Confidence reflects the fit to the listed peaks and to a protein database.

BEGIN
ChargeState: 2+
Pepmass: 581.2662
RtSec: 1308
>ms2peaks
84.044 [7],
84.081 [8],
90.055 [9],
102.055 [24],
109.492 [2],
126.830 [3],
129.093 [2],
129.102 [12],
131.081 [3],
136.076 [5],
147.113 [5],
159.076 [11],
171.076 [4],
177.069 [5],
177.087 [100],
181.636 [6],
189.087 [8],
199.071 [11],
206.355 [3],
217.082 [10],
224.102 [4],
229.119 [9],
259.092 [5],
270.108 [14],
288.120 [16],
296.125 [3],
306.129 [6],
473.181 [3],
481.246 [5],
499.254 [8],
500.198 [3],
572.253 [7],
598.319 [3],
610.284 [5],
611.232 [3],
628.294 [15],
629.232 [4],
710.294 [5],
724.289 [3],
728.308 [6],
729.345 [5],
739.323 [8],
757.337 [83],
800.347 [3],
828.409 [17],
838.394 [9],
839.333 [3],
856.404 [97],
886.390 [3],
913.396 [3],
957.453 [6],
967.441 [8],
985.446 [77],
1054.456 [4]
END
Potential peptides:
1) KGPSEEEVESA - 0.99
Modified residues: none | Molecular formula: C47H76N12O22 | Precursor mass error: -1.6 ppm | Explained intensity: 82% | Cleavages seen: 6 of 10 | Order not shown by the fragments: K1-E5
Interpreted peaks: y1 = 90.055, y2 = 177.087, y3 = 306.129, b5 = 499.254, b6 = 628.294, b7 = 757.337, b8 = 856.404, b9 = 985.446, y2-18 = 159.076, y3-18 = 288.120, b5-18 = 481.246, b6-18 = 610.284, b7-18 = 739.323, b8-18 = 838.394, b9-18 = 967.441, a7 = 729.345, a8 = 828.409, a9 = 957.453, int(SE-28) = 189.087, int(SE-18) = 199.071, int(SE) = 217.082, int(EV) = 229.119, int(EE) = 259.092, immonium E-18 = 84.044, immonium K-17 = 84.081, immonium E = 102.055

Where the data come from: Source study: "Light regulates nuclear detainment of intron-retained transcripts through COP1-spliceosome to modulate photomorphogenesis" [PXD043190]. organism=Arabidopsis thaliana. Experimental condition: genotype: DCS2 overexpression (YFP tag); treatment: immunoprecipitation bait DCS2 (YFP tag). Protease for the digest: trypsin. The mass spectrometer used was Orbitrap Fusion, with HCD as the fragmentation method.